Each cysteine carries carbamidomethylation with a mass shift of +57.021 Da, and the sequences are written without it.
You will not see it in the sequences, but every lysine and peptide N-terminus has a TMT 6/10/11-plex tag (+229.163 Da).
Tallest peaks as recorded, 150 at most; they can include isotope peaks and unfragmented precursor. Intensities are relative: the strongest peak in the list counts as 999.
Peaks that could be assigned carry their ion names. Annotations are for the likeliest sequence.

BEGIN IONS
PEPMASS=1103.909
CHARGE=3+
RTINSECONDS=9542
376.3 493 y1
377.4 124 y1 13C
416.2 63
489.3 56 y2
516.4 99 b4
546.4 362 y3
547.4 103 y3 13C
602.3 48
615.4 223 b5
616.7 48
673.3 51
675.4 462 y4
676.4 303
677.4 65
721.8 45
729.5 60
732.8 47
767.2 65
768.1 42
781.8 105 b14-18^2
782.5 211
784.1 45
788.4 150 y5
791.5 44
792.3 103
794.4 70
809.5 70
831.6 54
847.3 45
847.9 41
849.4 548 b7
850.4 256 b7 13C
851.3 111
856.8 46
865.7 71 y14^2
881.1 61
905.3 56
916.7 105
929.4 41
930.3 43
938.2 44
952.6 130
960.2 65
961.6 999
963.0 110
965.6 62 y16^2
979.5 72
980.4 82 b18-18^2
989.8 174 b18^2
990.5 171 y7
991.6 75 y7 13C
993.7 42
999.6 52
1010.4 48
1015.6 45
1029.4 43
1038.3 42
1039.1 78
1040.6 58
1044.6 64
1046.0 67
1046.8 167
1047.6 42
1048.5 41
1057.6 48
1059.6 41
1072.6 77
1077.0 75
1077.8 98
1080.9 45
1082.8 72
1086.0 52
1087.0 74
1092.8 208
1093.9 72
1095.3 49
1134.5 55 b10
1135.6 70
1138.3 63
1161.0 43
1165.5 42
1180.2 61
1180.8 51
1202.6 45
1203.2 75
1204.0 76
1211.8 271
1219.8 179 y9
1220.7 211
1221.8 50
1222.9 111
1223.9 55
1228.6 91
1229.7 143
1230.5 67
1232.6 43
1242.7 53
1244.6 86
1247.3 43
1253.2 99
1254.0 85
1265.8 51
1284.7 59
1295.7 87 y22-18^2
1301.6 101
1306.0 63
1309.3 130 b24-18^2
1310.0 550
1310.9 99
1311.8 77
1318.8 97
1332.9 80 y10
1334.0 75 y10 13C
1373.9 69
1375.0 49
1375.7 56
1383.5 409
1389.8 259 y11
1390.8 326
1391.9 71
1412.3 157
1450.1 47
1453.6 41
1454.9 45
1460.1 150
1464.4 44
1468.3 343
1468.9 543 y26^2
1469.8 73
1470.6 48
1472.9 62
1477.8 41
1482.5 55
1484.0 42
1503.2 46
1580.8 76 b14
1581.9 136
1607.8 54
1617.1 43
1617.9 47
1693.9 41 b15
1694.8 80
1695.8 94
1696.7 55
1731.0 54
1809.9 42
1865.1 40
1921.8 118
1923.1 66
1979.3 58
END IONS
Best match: SGAAVSM(ox)PGMMDTVLNLGLNDTTIEGLK, 90% / SGAAVSMPGM(ox)MDTVLNLGLNDTTIEGLK, 5%
Modified residues: oxidation on M7 | Chemical formula: C135[13C]8H243N33[15N]2O47S3 | Monoisotopic mass: 3308.7072 Da | Bonds covered: 17 of 27 | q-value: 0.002 | Source protein: Pyruvate, phosphate dikinase (PPDK, A0SNX6) | Taxon: Paratrimastix pyriformis | Neutral mass: 3308.705 Da | Residues whose order the peaks leave open: S1-G2, S6-M7, P8-M10, M11-D12, T13-V14, N16-L17, N20-D21

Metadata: Sample source (organism): Paratrimastix pyriformis. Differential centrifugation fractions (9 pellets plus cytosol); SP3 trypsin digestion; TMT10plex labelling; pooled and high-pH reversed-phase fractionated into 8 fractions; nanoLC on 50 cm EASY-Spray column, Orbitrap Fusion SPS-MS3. Experimental condition: material: cells; tmt channels: differential centrifugation subcellular fractions (LOPIT). Digested with trypsin. Fragmentation was carried out by CID, with Orbitrap Fusion as the instrument. Fragment m/z values are accurate only to about 0.5.